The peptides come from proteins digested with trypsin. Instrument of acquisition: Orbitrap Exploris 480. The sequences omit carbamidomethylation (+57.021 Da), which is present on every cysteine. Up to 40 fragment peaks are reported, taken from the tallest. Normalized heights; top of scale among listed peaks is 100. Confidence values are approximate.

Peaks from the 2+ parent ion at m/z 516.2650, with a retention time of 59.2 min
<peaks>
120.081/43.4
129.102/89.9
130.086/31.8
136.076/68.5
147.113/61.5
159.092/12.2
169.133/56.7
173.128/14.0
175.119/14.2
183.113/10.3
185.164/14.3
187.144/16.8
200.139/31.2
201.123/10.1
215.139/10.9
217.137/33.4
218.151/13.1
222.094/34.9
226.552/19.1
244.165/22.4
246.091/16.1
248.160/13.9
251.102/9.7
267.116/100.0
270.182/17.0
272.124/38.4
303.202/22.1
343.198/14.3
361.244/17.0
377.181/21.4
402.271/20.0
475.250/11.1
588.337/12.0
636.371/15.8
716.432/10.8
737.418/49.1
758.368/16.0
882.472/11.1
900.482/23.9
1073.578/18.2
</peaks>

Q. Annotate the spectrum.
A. 147.113 [y1], 248.160 [y2], 361.244 [y3], 636.371 [y5], 737.418 [y6], 900.482 [y7], 129.102 [y1-H2O], 130.086 [y1-NH3], 882.472 [y7-H2O], 267.116 [a2], 187.144 [internal LT-CO], 215.139 [internal LT], 343.198 [internal QLT], 377.181 [internal TFQ], 120.081 [imm(F)], 136.076 [imm(Y)]

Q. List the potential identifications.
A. MYTFQLTK
Conf.: 0.99

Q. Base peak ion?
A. m/z 267.116 is assigned as a2, that is, the first 2 residues (MY), charge 1+, minus CO.

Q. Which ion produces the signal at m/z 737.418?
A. The identity of the m/z 737.418 peak is y6: the last 6 residues (TFQLTK), charge 1+.